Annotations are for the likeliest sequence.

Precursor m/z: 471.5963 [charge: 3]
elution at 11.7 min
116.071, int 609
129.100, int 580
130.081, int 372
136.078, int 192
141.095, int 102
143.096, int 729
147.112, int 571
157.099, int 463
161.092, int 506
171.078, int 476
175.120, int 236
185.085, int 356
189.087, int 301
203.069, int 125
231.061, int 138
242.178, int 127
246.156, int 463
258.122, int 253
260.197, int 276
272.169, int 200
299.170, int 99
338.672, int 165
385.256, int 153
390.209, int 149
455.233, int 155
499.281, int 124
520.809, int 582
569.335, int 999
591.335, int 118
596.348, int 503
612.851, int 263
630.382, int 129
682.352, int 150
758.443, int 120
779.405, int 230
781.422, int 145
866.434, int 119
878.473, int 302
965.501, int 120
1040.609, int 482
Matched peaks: 147.112: y1; 161.092: a2; 171.078: b2-H2O; 189.087: b2; 260.197: y2; 520.809: y9++; 569.335: y10++; 612.851: y11++; 630.382: y6; 682.352: int. PK(+57.02)QAEA; 758.443: y7; 1040.609: y9
Peptide candidates:
- STSPPK(+57.02)QAEAVLK (confidence 75%)
Observed mass: 1411.767 Da

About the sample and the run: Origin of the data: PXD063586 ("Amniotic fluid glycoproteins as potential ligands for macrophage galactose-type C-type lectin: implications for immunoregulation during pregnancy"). The sample originates from Homo sapiens. Sample details: material: amniotic fluid. Proteolysis was carried out with trypsin. The instrument used was Orbitrap Exploris 480.